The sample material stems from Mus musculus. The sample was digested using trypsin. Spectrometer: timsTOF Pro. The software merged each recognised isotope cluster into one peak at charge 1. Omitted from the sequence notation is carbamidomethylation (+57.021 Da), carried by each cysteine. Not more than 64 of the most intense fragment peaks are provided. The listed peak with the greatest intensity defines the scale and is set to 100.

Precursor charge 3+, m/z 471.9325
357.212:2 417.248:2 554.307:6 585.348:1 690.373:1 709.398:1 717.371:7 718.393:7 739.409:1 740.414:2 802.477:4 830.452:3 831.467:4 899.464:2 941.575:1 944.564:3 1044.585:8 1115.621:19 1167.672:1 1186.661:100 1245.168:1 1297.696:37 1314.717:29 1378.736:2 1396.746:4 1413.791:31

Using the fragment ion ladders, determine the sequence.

The neutral mass is 1412.776 Da for the 3+ precursor at m/z 471.9325.

Start at 19.018 (water plus a proton) and follow the y series from the C-terminus:
y? 417.248: +398.230 = a stretch that the mass alone does not identify
y? 554.307: +137.059 = H
y? 717.371: +163.064 = Y
y? 830.452: +113.081 = L/I
y? 1044.585: +214.133 = maybe L/I + T; order not shown
y? 1115.621: +71.036 = A
y? 1186.661: +71.040 = A
y? 1314.717: +128.056 = Q
Subtract the last y ion from the whole peptide (MH+): 99.07 = V

Putting the steps together: VQAA{214.133}LYH{398.230}. This is not a full sequence. L = Leu or Ile.

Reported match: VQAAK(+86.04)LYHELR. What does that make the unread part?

Gap 214.133 -> K(+86.04) (214.132)
Gap 398.230 -> ELR (398.228)
The peptide's calculated mass is 1412.778 Da.

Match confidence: good
Assigned peaks: internal-AAK(+86.04) at 357.212, y_3+ at 417.248, y_4+ at 554.307, y_5+ at 717.371, y_6+ at 830.452, y_7+ at 1044.585, y_8+ at 1115.621, y_9+ at 1186.661, y_10-NH3+ at 1297.696, y_10+ at 1314.717, precursor+ at 1413.791